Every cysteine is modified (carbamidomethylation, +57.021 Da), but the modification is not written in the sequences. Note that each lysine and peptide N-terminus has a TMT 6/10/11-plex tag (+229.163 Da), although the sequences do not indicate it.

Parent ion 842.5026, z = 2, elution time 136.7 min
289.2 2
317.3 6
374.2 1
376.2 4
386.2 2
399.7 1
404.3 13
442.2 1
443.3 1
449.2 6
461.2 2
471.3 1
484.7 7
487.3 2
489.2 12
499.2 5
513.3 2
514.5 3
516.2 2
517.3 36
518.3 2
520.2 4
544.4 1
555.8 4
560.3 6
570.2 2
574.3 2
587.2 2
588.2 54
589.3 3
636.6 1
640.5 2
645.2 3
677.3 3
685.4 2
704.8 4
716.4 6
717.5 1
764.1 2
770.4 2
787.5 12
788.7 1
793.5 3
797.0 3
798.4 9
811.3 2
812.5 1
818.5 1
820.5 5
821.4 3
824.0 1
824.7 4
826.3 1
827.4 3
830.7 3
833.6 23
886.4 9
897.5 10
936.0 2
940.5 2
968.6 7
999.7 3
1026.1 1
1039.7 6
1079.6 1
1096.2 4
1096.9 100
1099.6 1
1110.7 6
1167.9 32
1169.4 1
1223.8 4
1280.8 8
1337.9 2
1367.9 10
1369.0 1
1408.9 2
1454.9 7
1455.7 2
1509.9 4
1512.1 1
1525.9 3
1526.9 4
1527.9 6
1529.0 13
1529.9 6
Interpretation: SSLAPIVAAALNATR
Match probability: 0.99
Calculated mass: 1682.9882 Da
Precursor error: +1.4 ppm
Matched intensity: 73%
Bonds covered: 13 of 14
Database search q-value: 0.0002
From protein: phosphoglucomutase (alpha-D-glucose-1,6-bisphosphate-dependent) (PAPYR_7324, A0ABQ8UIK5)
Order not shown by the fragments: N12-A13
Ion assignments: b1 (317.3), a2 (376.2), b2-H2O (386.2), b2 (404.3), a3 (489.2), b3-H2O (499.2), b3 (517.3), b3+i (518.3), a4 (560.3), b4 (588.2), b4+i (589.3), b5 (685.4), y7 (716.4), y7+i (717.5), y8 (787.5), y8+i (788.7), b6 (798.4), prec-H2O^2 (833.6), y9 (886.4), b7 (897.5), b8 (968.6), y10 (999.7), b9 (1039.7), y11 (1096.9), b10 (1110.7), y12 (1167.9), b11 (1223.8), y13 (1280.8), y14 (1367.9), y14+i (1369.0), b13 (1408.9), b14 (1509.9)

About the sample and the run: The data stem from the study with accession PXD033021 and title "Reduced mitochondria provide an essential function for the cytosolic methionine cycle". The sample is from Paratrimastix pyriformis. Conditions of this sample: material: cells; tmt channels: differential centrifugation subcellular fractions (LOPIT). Proteins were subjected to digestion with trypsin. Spectra from Orbitrap Fusion, fragmentation method CID. Fragment masses are of low resolution, good to about 0.5 m/z.